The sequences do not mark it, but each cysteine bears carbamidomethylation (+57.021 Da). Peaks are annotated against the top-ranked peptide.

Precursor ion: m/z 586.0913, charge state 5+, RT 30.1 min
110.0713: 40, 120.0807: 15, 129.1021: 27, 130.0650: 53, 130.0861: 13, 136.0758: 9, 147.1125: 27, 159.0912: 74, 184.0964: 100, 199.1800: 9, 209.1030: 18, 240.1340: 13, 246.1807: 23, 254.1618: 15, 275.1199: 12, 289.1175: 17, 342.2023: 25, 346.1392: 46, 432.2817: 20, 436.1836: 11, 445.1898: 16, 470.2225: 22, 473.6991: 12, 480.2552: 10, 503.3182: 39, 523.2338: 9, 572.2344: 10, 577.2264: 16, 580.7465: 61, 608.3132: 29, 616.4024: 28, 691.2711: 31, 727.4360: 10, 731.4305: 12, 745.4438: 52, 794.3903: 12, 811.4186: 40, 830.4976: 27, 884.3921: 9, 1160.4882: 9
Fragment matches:
m/z 147.1125: y1
m/z 246.1807: y2
m/z 432.2817: y4
m/z 503.3182: y5
m/z 616.4024: y6
m/z 745.4438: y7
m/z 209.1030: b2
m/z 577.2264: b5
m/z 289.1175: b5(2+)
m/z 691.2711: b6
m/z 346.1392: b6(2+)
m/z 445.1898: b8(2+)
m/z 473.6991: b9(2+)
m/z 523.2338: b10(2+)
m/z 1160.4882: b11
m/z 580.7465: b11(2+)
m/z 884.3921: b16(2+)
m/z 129.1021: y1-H2O
m/z 130.0861: y1-NH3
m/z 727.4360: y7-H2O
m/z 436.1836: b8-H2O(2+)
m/z 572.2344: b11-NH3(2+)
m/z 254.1618: int PR
m/z 470.2225: int PTGVD
m/z 480.2552: int PRPE
m/z 608.3132: int PRPEQ
m/z 794.3903: int PRPEQW
m/z 110.0713: imm. H
m/z 159.0912: imm. W
Putative IDs:
1. HACAHNPTGVDPRPEQWK[Succinyl]EIASVVK - 90%
Precursor mass error: +0.3 ppm
Backbone bonds with an ion: 14 of 24
Source protein: Aspartate aminotransferase, mitochondrial (Got2, P05202)
Protein's organism: Mus musculus
Specificity: one end was not made by the enzyme
Order taken from the database: H1-A2, C3-H5, P7-T8, P12-Q16, W17-K18, S22-V23

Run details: The biological material was derived from Mus musculus. The study asks how lysine succinylation of brain proteins changes after intracerebral hemorrhage in mice. Hemorrhage was induced by collagenase injection into the left striatum, with saline-injected sham controls. Brain tissue was taken 3 days later for label-free quantitative succinylproteomics, with three biological replicates per group. Proteins were cut into peptides with trypsin. Instrument: Q Exactive HF; fragmentation: HCD.